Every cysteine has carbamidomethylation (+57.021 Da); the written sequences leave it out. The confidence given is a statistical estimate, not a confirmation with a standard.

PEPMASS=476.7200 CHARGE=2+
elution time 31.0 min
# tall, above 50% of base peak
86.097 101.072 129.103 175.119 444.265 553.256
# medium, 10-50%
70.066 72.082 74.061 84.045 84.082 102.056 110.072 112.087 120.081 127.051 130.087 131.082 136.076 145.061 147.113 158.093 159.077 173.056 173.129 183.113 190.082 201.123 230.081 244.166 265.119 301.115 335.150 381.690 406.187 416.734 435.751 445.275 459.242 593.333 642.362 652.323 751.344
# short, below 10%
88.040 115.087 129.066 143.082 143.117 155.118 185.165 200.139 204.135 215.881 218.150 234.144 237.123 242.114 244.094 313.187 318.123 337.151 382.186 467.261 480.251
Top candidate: GDQVFACR (99%)
Monoisotopic mass: 951.4233 Da
Mass error: +2.3 ppm
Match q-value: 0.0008
Species: Ectocarpus siliculosus
Residues the ladder does not order: G1-D2
Annotated peaks: 72.082 imm. V | 84.045 imm. Q-NH3 | 88.040 imm. D | 101.072 imm. Q | 112.087 imm. R-NH3 | 120.081 imm. F | 145.061 a2 | 158.093 y1-NH3 | 173.056 b2 | 175.119 y1 | 301.115 b3 | 318.123 y2-NH3 | 335.150 y2 | 382.186 y6-NH3^2 | 406.187 y3 | 553.256 y4 | 652.323 y5

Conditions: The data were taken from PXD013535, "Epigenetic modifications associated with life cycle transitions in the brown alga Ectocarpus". Organism(s): Ectocarpus siliculosus. The digestion used trypsin. Mass spectrometer: Q Exactive HF-X. Fragmentation method: HCD.